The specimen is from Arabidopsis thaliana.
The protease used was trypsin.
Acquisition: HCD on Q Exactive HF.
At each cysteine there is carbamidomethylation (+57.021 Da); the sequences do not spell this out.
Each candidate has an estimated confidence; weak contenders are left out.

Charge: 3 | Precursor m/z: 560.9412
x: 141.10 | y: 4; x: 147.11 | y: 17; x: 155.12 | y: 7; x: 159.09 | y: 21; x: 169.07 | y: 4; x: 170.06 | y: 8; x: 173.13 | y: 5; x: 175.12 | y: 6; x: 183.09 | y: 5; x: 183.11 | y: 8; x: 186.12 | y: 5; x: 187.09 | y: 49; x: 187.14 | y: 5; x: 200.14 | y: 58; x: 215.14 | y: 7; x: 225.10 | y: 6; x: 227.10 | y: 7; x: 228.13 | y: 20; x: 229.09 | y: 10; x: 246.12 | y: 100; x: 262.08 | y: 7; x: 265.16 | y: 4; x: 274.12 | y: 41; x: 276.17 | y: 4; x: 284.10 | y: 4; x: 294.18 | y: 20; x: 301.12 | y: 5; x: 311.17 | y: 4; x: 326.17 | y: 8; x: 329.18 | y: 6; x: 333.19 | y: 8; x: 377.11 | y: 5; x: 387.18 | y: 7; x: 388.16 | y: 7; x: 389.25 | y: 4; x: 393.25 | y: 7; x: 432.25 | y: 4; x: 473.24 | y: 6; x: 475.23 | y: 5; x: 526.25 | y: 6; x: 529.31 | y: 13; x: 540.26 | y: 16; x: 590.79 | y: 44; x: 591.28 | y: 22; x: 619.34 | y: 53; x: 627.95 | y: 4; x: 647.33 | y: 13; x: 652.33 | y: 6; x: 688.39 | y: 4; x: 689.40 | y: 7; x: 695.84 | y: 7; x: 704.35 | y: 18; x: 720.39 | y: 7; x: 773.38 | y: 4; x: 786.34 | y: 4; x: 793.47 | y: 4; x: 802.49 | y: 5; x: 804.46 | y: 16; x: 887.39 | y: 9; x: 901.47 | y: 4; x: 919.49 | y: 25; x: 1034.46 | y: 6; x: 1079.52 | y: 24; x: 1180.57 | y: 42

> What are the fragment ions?
147.11 (y1), 294.18 (y2), 393.25 (y3), 619.34 (y5), 804.46 (y7), 919.49 (y8), 1079.52 (y9), 540.26 (y9 2+), 1180.57 (y10), 590.79 (y10 2+), 647.33 (y11 2+), 704.35 (y12 2+), 274.12 (b2), 388.16 (b3), 901.47 (y8-H2O), 695.84 (y12-NH3 2+), 246.12 (a2), 186.12 (internal GK), 187.14 (internal IT-CO), 200.14 (internal NI-CO), 215.14 (internal IT), 227.10 (internal PE), 228.13 (internal NI), 262.08 (internal TC), 311.17 (internal NIT-H2O), 326.17 (internal PEV), 329.18 (internal NIT), 377.11 (internal TCD), 473.24 (internal PEVF), 159.09 (imm. W)

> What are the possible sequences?
SWNITCDGKPEVFK (very high, 99%)